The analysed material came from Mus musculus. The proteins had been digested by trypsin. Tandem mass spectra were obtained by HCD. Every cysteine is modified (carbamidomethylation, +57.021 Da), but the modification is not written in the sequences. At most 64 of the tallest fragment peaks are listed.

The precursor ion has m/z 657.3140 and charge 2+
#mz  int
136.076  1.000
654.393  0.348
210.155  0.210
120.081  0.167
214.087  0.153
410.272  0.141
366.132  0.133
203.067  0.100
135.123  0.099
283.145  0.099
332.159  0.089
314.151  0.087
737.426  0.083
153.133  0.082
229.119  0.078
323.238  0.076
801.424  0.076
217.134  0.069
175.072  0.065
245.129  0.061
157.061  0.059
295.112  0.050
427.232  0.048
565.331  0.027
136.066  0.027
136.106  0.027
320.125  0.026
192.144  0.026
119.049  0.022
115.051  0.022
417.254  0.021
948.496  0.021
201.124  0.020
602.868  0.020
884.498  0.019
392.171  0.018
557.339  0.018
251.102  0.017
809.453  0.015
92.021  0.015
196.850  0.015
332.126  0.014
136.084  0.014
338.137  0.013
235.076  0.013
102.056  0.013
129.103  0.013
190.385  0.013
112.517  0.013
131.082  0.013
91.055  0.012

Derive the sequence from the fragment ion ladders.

Precursor: m/z 657.3140; charge: 2+; neutral mass: 1312.613 Da.

y series, C-terminal residue first, counted from water plus a proton (19.018):
y1 153.133: +134.115 = K(+6.02)
y2 210.155: +57.022 = G
y3 323.238: +113.083 = L/I
y4 410.272: +87.034 = S
y5 557.339: +147.067 = F
y6 654.393: +97.054 = P
y7 801.424: +147.031 = M(+15.99)
y8 948.496: +147.072 = F
Mass difference, last y ion to MH+: 365.12 = a stretch of undetermined residues

The b ladder begins at 1.007 (a proton) and is read from the N-terminus:
b2 203.067: +202.060 = possibly A + M, or D + S
b3 366.132: +163.065 = Y

Putting the steps together: [gap 202.060]YFM(ox)PFSLGK(+6). This is not a full sequence. Leu and Ile weigh the same, so both are written L.

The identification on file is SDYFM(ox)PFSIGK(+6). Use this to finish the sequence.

The gap of 202.060 is SD, calculated 202.059.
Peptide mass: 1312.611 Da (calculated).

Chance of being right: 99%
Assigned peaks: 153.13 -> y1 | 210.16 -> y2 | 323.24 -> y3 | 410.27 -> y4 | 557.34 -> y5 | 654.39 -> y6 | 801.42 -> y7 | 948.50 -> y8 | 203.07 -> b2 | 366.13 -> b3 | 135.12 -> y1-18 | 136.11 -> y1-17 | 192.14 -> y2-18 | 737.43 -> y7-64 | 884.50 -> y8-64 | 175.07 -> a2 | 338.14 -> a3 | 201.12 -> int SI | 217.13 -> int PF-28 | 245.13 -> int PF | 295.11 -> int FM(ox) | 314.15 -> int PFS-18 | 332.16 -> int PFS | 120.08 -> immonium F | 136.08 -> immonium Y